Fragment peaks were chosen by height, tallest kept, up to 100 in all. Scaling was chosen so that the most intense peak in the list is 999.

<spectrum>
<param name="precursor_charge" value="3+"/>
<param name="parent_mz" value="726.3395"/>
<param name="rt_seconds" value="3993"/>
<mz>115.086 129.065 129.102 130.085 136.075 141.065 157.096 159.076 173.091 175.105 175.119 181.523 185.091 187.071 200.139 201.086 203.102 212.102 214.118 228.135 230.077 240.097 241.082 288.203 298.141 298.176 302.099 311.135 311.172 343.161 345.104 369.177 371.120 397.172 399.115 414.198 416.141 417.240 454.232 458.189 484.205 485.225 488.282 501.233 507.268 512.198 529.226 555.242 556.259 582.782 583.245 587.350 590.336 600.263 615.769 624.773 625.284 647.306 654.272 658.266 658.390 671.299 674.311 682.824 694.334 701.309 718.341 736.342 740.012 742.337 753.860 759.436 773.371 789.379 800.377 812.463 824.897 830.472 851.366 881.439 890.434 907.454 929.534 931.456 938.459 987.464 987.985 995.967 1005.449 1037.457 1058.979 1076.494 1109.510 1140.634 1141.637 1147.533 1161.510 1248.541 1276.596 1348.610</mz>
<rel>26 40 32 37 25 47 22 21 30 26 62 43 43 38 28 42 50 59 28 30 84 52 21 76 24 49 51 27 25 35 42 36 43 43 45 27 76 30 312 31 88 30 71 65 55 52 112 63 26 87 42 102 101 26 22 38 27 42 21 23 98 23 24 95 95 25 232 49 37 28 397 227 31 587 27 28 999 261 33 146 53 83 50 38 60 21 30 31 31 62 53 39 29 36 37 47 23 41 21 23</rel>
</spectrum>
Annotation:
y1 175.119
y5 694.334
y7 907.454
y7++ 454.232
y10++ 582.782
y11++ 647.306
y12++ 682.824
y13++ 718.341
y14++ 753.860
y15++ 789.379
y16++ 824.897
y17++ 881.439
y18++ 938.459
y19++ 995.967
b2 187.071
b3 302.099
b4 416.141
b5 529.226
b6 600.263
b7 671.299
b8 742.337
y7-NH3 890.434
y8-NH3 1005.449
y9-NH3 1076.494
y10-NH3 1147.533
y12-NH3++ 674.311
y19-NH3++ 987.464
b4-NH3 399.115
b5-NH3 512.198
b7-NH3 654.272
a2 159.076
a5 501.233
internal AE-CO 173.091
internal NL-CO 200.139
internal AE 201.086
internal AAA 214.118
internal NL 228.135
internal DN 230.077
internal DNL 343.161
internal DDN 345.104
internal DNLA 414.198
internal DDNL 458.189
imm Y 136.075
Best match: ADDNLAAAAAEAADGRPVYC[+57.0215]R (near certain)
Modifications: carbamidomethylation on C20; Elemental formula: C89H141N29O33S; Precursor error: -0.0 ppm; Protein match: Protein CONSERVED IN THE GREEN LINEAGE AND DIATOMS 27 (KIW84_024969, A0A9D4YI69); Protein's organism: Pisum sativum
Further peaks fit a co-eluting peptide: TTITM[+15.9949]DKNDPNVATAVAELR [z=3] - b2 203.102, y2 288.203, y4 488.282, y5 587.350, y6 658.390, y7 759.436, y8 830.472, y11 1140.634

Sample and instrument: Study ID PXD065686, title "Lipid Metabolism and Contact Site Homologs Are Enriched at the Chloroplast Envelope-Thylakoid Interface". This sample is of Lathyrus oleraceus origin. The study asks how lipids move from the chloroplast envelope to the thylakoid membrane, testing for direct membrane contacts. Pea chloroplast membranes were split into inner envelope and thylakoid fractions and then separated on continuous sucrose gradients. Serial gradient fractions were profiled by proteomics to find proteins enriched in an intermediate-density membrane population. Sample conditions: material: chloroplast membrane fraction; extract: sucrose gradient membrane fraction, in-gel tryptic digest. Enzyme: trypsin. Spectra from Orbitrap Eclipse.